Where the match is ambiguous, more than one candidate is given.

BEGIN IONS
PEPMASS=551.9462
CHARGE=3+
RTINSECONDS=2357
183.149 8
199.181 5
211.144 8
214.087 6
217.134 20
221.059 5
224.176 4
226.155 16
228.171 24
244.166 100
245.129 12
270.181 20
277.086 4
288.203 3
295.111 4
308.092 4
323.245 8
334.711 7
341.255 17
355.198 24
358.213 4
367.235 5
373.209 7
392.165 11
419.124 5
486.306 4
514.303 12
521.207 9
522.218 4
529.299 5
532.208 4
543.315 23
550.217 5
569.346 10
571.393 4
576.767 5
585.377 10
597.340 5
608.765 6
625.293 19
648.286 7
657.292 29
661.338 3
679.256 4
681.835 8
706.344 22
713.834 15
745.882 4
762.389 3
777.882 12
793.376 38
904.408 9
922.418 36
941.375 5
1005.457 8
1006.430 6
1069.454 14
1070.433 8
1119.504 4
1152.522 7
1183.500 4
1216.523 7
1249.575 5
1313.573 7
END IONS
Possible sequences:
1. VKLPFM(ox)ESM(diox)GLEPK: 90%
Calculated mass: 1652.8154 Da
Mass error: +0.8 ppm
Explained intensity: 79%
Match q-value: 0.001
Protein: arsenite-transporting ATPase (CT0980, Q8KDR5)
Neutral mass: 1652.817 Da
Stretches of unproven order: G10-L11, P13-K14
Identified fragments: 211.144 b2-NH3; 217.134 internal PF-CO; 221.059 internal M(diox)G; 226.155 y2-H2O; 228.171 b2; 244.166 y2; 245.129 internal PF; 277.086 internal M(ox)E; 295.111 internal FM(ox); 308.092 internal SM(diox)G; 323.245 b3-H2O; 341.255 b3; 355.198 y3-H2O; 358.213 internal LPF; 373.209 y3; 392.165 internal PFM(ox); 486.306 internal KLPF; 521.207 internal PFM(ox)E; 543.315 y5; 576.767 y10-CH4SO++; 585.377 b5; 608.765 y10++; 625.293 y11-CH4SO++; 648.286 y11-H2O++; 657.292 y11++; 681.835 y12-CH4SO++; 706.344 y6; 713.834 y12++; 745.882 y13-CH4SO++; 777.882 y13++; 793.376 y7; 904.408 y8-H2O; 922.418 y8; 1005.457 y9-CH4SO; 1069.454 y9; 1152.522 y10-CH4SO; 1216.523 y10; 1249.575 y11-CH4SO; 1313.573 y11

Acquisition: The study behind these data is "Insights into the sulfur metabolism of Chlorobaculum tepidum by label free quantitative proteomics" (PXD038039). Organism: Chlorobaculum tepidum TLS. The sample: material: extracellular sulfur globules; time: 40 hours post incubation. Proteins were digested with trypsin. Fragmentation method: HCD.